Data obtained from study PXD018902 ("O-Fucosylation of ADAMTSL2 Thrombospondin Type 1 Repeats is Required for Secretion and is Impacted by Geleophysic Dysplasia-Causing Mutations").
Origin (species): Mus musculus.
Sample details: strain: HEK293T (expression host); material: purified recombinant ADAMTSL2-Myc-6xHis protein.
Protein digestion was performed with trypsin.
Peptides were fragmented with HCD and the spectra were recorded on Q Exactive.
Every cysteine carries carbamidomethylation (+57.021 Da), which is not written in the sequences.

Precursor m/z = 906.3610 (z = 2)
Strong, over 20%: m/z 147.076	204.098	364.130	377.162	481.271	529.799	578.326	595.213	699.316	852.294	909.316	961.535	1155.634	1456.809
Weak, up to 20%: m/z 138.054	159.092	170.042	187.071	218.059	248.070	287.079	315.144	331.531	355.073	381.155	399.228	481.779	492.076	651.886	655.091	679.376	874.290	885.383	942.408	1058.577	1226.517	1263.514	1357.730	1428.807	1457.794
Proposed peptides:
1) QWTVSDWGPCSGSCGQ: 90%
Precursor error: +1.9 ppm; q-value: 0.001; Protein match: ADAMTS-like protein 2 (Adamtsl2, Q7TSK7); Taxon: Mus musculus; Measured neutral mass: 1810.707 Da; Order not fixed by the main ion series: Q1-W2, T3-W7, P9-C10, S11-S13
Fragment matches:
- y1, 147.076
- W immonium, 159.092
- y2-NH3, 187.071
- y2, 204.098
- CG internal, 218.059
- CS internal, 248.070
- b2, 315.144
- y3, 364.130
- y6, 595.213
- y8, 852.294
- b7-H2O, 885.383
- y9, 909.316
- b8-H2O, 942.408